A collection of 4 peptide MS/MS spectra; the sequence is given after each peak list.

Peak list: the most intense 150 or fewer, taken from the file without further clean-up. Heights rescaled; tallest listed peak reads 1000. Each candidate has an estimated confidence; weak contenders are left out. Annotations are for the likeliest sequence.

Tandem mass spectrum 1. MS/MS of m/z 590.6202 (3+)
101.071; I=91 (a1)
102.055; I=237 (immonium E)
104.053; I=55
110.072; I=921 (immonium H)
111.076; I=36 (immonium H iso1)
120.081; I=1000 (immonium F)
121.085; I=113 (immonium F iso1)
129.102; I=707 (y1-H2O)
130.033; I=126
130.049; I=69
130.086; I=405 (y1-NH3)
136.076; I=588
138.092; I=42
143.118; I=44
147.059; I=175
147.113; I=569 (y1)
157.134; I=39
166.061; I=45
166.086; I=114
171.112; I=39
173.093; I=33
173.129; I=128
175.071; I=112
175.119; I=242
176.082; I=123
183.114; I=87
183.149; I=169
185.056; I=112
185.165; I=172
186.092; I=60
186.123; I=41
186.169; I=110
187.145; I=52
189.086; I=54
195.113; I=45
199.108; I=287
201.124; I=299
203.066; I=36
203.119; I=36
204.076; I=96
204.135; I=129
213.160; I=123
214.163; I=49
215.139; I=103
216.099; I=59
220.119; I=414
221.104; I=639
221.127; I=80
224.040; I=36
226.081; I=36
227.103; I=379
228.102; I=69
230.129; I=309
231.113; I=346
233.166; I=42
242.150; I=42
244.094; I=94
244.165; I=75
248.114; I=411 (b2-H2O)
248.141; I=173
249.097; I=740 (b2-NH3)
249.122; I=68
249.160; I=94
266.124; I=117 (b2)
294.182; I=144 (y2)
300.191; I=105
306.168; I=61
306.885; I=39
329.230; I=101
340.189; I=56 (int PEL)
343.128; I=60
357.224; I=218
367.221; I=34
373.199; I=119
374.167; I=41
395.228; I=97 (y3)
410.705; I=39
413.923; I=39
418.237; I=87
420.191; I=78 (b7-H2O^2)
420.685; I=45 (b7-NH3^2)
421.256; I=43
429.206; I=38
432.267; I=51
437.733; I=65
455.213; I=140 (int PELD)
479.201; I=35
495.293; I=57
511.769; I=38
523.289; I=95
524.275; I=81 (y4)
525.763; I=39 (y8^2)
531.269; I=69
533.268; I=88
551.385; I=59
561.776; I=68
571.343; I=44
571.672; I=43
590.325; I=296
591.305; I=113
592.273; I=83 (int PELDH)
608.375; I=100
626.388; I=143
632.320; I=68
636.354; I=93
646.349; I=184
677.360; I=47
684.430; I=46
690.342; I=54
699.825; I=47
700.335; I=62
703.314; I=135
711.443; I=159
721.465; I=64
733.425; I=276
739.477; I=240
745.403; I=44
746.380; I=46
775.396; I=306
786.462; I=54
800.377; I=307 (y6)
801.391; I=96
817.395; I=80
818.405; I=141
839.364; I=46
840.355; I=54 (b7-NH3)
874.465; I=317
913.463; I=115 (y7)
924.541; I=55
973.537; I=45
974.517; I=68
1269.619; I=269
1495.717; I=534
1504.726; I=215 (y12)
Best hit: QHPELDHLFEETFK
Est. probability: 0.99
Error: -1.9 ppm

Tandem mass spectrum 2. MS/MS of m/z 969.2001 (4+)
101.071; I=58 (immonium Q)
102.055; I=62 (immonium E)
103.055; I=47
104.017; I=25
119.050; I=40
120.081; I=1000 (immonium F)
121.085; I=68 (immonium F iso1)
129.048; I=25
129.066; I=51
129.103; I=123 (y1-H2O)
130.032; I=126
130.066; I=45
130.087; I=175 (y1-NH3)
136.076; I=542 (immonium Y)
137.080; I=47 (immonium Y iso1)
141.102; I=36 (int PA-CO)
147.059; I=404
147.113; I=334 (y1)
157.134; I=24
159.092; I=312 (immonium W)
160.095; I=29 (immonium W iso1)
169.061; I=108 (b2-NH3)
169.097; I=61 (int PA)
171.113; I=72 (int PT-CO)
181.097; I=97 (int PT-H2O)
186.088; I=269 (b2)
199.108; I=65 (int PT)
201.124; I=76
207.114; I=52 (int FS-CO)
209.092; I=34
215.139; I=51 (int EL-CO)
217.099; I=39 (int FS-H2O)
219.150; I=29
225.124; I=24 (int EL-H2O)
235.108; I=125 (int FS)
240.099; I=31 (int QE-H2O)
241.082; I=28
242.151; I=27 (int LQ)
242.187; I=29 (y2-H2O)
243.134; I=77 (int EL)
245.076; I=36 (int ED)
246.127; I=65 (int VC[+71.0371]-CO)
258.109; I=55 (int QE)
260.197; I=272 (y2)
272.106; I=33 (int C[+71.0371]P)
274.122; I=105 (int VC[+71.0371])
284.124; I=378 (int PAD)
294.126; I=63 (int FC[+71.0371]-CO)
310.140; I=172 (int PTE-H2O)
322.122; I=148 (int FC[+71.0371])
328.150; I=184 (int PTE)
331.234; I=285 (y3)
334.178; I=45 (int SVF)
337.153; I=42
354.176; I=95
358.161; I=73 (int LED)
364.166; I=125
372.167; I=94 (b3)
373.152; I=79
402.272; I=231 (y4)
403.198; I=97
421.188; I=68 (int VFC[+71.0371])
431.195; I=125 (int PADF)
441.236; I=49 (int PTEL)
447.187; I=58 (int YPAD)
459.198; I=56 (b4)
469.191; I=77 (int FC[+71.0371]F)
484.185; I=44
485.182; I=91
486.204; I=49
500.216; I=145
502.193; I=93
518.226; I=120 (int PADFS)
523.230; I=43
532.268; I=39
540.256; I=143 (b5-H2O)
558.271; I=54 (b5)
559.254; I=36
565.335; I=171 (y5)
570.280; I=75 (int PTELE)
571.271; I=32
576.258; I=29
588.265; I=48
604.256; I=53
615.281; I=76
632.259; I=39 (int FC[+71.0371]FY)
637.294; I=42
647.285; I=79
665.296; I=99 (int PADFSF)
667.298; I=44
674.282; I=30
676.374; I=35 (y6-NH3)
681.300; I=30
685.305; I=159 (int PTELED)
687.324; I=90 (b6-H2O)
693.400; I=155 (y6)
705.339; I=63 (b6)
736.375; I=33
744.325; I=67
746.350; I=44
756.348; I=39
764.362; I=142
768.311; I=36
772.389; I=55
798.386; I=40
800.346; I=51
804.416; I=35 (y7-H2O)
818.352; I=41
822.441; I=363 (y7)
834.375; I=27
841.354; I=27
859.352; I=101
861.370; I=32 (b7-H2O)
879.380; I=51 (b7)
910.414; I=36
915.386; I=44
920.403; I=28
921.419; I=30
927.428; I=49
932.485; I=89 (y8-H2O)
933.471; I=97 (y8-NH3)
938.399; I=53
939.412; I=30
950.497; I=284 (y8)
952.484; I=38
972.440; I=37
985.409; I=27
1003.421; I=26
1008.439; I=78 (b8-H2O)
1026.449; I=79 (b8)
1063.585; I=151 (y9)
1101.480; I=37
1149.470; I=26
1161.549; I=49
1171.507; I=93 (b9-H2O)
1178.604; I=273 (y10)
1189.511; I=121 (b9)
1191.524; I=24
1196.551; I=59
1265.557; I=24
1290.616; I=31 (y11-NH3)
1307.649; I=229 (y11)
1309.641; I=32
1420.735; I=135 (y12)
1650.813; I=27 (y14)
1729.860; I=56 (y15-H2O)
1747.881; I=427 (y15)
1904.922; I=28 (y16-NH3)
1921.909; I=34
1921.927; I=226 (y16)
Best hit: GQWSVFC[+71.0371]FYPADFSFVC[+71.0371]PTELEDLQEQYAALK
Est. probability: 0.90

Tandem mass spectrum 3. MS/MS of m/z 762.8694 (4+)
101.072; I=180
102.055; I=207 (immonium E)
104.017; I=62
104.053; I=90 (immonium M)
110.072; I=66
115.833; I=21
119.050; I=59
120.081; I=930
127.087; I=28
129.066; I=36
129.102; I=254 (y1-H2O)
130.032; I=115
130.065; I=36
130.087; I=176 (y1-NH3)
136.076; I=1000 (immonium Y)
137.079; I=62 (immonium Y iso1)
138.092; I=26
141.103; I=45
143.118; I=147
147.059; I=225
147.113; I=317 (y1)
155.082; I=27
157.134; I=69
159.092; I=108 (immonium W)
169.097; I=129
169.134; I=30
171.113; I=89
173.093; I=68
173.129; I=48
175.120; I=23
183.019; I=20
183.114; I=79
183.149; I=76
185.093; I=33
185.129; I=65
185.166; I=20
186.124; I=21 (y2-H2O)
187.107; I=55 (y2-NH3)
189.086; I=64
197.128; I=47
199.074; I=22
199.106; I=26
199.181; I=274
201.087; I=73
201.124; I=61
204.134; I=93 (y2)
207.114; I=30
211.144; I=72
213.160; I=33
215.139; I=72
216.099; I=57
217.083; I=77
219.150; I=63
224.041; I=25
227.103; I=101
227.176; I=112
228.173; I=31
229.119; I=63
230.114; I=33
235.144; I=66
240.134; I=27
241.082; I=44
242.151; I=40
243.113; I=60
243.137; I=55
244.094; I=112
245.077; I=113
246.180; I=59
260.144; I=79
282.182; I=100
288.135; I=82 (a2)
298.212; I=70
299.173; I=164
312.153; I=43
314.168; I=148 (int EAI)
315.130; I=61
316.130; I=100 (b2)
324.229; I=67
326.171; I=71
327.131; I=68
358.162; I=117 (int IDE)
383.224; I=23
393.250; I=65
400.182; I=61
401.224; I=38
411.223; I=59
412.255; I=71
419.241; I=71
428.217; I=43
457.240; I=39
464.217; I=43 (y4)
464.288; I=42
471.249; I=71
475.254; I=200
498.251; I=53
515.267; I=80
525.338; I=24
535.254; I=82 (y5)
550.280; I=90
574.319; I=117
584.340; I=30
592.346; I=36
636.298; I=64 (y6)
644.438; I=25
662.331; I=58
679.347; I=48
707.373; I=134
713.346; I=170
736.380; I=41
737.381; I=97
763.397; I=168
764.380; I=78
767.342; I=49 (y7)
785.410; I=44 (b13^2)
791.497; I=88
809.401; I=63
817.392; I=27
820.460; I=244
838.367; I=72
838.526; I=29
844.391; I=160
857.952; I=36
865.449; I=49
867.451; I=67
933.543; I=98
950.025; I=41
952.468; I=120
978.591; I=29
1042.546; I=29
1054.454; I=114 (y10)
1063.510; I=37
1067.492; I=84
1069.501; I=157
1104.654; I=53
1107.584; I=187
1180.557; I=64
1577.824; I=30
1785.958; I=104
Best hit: WELKKDEAIDEIVYYVSEAMTAMEGK
Est. probability: 0.90
Error: -0.7 ppm

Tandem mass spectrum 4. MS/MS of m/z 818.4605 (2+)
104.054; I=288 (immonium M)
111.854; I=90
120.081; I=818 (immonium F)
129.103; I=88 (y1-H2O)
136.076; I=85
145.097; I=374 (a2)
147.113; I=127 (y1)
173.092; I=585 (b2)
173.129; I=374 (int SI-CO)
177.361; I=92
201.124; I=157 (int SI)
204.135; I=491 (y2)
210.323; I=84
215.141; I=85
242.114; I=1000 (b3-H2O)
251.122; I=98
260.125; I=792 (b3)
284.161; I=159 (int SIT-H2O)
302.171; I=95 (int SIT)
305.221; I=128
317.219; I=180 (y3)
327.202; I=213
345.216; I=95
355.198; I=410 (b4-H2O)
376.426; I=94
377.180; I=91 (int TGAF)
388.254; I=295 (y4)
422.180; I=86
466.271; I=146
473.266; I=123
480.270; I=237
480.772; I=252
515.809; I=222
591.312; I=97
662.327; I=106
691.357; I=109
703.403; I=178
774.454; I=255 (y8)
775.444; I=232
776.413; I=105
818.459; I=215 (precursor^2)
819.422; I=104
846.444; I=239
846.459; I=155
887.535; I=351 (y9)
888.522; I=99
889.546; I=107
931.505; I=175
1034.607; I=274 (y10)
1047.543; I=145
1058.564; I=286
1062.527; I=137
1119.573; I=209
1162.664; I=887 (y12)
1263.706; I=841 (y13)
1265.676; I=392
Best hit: TASITGAFLAMAIAIGK
Est. probability: 0.99
Error: -0.1 ppm

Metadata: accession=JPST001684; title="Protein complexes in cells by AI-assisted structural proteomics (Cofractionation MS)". Sample organism: Bacillus subtilis subsp. subtilis str. 168. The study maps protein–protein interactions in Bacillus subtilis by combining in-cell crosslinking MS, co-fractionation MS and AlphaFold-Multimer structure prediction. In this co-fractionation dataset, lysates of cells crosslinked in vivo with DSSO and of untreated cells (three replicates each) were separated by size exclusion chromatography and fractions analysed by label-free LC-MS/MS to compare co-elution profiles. Digestion of the proteins employed trypsin. Instrument used: Q Exactive.